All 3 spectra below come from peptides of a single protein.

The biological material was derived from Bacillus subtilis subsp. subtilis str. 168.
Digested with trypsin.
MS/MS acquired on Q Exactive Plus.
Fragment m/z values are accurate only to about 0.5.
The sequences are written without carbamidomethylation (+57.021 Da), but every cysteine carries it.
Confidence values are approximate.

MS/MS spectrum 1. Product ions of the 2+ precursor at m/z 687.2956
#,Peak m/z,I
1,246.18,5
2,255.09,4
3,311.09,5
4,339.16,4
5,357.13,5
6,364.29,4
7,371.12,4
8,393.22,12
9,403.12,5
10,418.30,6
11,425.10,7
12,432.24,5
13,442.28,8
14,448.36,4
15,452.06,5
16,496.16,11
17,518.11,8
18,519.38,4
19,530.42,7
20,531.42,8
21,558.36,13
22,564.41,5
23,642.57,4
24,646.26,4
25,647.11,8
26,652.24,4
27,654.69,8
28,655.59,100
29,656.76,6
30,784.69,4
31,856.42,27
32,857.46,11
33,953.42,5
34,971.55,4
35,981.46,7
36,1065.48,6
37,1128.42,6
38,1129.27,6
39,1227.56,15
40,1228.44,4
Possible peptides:
1. [Gln->pyro-Glu]-QM[Oxidation]SGDYYHFVK | 99%
Fragment ions: 246.18 (y2), 393.22 (y3), 403.12 (b4), 518.11 (b5), 530.42 (y4), 558.36 (y9++), 856.42 (y6), 857.46 (y6 M+1), 971.55 (y7), 981.46 (b8), 1128.42 (b9), 1227.56 (b10), 1228.44 (b10 M+1)

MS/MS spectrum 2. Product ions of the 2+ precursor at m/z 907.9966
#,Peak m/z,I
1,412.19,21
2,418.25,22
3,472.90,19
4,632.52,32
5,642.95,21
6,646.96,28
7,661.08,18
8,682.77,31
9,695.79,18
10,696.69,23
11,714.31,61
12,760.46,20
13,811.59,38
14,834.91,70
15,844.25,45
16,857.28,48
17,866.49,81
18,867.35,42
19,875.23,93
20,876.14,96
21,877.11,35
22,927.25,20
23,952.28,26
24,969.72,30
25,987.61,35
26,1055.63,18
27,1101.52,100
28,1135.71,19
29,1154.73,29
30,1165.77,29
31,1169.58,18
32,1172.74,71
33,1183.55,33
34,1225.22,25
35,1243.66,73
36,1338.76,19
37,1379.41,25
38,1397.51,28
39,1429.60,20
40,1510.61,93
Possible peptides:
1. SEIEIAANVQQTLLGTK | 99%
Fragment ions: 418.25 (y4), 632.52 (y6), 714.31 (b7), 760.46 (y7), 927.25 (b9), 987.61 (y9), 1055.63 (b10), 1101.52 (y10), 1154.73 (y11-H2O), 1172.74 (y11), 1183.55 (b11), 1243.66 (y12), 1338.76 (y13-H2O), 1397.51 (b13), 1510.61 (b14)

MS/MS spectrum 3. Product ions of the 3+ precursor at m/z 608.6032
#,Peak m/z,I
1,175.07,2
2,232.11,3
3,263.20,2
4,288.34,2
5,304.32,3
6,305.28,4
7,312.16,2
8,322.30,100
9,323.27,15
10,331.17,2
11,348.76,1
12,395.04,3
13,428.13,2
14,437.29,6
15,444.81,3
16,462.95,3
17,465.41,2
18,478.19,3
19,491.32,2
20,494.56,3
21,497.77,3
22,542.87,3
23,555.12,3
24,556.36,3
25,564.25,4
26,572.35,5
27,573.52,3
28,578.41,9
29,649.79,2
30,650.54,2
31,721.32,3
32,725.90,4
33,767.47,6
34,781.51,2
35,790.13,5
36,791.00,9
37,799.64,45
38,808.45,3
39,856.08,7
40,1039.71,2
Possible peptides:
1. LIEEHM[Oxidation]CSSAQEM[Oxidation]VK | 99%
Fragment ions: 578.41 (b10-H2O++), 721.32 (y6), 725.90 (y12-H2O++), 799.64 (y13++), 808.45 (y7), 856.08 (y14++)

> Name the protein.
Phosphoserine phosphatase RsbU (rsbU, P40399).

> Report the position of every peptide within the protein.
SEIEIAANVQQTLLGTK (99-115), QMSGDYYHFVK (133-143), LIEEHMCSSAQEMVK (294-308).

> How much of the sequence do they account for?
Covered residues: 43/335 (13%).